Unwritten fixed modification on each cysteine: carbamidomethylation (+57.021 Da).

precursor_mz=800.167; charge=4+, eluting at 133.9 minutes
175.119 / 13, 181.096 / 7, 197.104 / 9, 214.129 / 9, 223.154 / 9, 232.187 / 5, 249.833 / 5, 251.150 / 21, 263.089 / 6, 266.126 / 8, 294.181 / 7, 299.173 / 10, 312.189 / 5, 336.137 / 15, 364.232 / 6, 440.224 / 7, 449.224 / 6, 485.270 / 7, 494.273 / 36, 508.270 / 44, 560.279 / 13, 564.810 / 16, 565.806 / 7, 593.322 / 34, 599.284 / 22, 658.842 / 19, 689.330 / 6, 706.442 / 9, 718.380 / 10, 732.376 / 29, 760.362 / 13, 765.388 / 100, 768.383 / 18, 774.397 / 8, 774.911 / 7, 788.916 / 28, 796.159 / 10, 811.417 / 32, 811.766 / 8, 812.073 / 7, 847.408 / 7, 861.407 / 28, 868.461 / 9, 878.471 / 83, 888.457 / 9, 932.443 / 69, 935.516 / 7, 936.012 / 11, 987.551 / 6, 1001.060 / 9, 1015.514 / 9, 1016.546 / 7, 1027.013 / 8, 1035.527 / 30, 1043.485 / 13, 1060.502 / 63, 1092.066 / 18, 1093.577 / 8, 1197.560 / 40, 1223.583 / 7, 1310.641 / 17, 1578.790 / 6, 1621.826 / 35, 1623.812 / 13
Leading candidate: GRPEPLDLHLGMFLPTLLHQATAEQQER
Est. probability: 99%
Mods: none | Elemental formula: C141H225N41O42S | Monoisotopic mass: 3196.6452 Da | Backbone bonds with an ion: 18 of 27 | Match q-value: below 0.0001 | Order not shown by the fragments: G1-R2, P3-E4, P5-D7, P15-L17, A23-E24, Q25-E27
Marked peaks: y1 = 175.119; b2-17 = 197.104; b2 = 214.129; internal-LH-28 = 223.154; internal-LH = 251.150; internal-HQ = 266.126; internal-LPT-18 = 294.181; internal-LPT = 312.189; internal-GMF = 336.137; internal-LHL = 364.232; b4 = 440.224; internal-LGMF = 449.224; b9^2+ = 508.270; y4 = 560.279; b10^2+ = 564.810; b11^2+ = 593.322; y10^2+ = 599.284; b12^2+ = 658.842; b13^2+ = 732.376; y6 = 760.362; b7 = 765.388; b14^2+ = 788.916; y14^2+ = 811.417; y21^3+ = 811.766; y7 = 861.407; b8 = 878.471; y8 = 932.443; b17-18^2+ = 935.516; b17-18^2+ isotope = 936.012; b18^2+ = 1001.060; y18-17^2+ = 1027.013; y18^2+ = 1035.527; y9-17 = 1043.485; y9 = 1060.502; y19^2+ = 1092.066; y10 = 1197.560; y11 = 1310.641; y14 = 1621.826

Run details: The material is from Homo sapiens. Recorded for this sample: material: retinal pigment epithelium, organelle-enriched fraction; clinical group: early AMD (Minnesota Grading System stage 2). Digested with trypsin. The peptides were measured on Orbitrap Fusion Lumos.